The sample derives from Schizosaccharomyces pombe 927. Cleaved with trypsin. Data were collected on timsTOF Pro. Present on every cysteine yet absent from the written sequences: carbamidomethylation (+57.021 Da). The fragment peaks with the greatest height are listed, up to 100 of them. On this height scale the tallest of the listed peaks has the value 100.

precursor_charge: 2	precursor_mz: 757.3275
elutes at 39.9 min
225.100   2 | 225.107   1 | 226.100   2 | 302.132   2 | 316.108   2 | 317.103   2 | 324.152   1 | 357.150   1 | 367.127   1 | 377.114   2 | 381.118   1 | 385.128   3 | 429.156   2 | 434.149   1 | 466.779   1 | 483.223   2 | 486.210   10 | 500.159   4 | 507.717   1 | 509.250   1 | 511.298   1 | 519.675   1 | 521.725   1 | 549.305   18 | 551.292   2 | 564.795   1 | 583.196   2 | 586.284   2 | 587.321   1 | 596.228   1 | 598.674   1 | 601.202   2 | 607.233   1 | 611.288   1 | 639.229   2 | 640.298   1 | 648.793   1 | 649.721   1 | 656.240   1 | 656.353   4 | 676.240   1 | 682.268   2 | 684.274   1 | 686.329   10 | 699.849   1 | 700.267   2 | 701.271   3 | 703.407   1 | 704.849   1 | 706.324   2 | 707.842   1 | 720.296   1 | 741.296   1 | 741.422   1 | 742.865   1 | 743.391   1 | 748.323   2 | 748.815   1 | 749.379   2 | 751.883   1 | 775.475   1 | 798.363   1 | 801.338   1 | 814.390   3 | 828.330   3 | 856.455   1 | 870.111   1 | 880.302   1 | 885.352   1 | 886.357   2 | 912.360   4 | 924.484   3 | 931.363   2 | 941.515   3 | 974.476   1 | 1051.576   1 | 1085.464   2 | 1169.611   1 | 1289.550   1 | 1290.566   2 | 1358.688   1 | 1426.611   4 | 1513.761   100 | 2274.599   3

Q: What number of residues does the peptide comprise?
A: A total of 13 residues.

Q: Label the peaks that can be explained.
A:
y2 316.108
y4 486.210
y6 686.329
y7 814.390
y11 1289.550
y12 1426.611
b2 225.100
b3 385.128
b4 500.159
b5 601.202
b6 700.267
b7 828.330
b10 1085.464
b5-H2O 583.196
b6-H2O 682.268
b8-NH3 912.360
prec-H2O²⁺ 748.323
prec-NH3²⁺ 748.815
internal CDT 377.114

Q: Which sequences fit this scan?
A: SHCDTVQTVGLCH [99%]

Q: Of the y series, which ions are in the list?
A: y2, y4, y6, y7, y11 and y12.

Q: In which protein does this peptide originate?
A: Copper transport protein ctr6 (ctr6, Q9USV7), residues 136 to 148.